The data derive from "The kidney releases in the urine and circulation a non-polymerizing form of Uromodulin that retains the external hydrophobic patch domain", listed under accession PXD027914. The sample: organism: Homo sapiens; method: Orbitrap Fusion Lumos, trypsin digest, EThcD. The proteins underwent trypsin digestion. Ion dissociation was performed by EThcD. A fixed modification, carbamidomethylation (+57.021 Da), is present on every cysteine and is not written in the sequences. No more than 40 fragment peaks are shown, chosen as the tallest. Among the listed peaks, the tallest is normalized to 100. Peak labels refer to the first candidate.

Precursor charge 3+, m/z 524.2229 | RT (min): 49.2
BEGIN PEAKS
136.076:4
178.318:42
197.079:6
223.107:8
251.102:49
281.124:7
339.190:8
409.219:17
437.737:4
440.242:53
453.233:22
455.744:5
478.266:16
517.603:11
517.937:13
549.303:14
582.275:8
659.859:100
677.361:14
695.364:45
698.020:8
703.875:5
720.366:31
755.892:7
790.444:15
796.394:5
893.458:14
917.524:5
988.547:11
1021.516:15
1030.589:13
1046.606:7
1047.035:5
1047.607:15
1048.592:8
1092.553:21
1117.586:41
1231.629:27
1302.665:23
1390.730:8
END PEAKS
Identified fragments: no ion series assigned
Proposed sequence: DQMVDHWMDHTR
Probability: 60%
Alternatives: anything else (40%)
Neutral mass: 1569.647 Da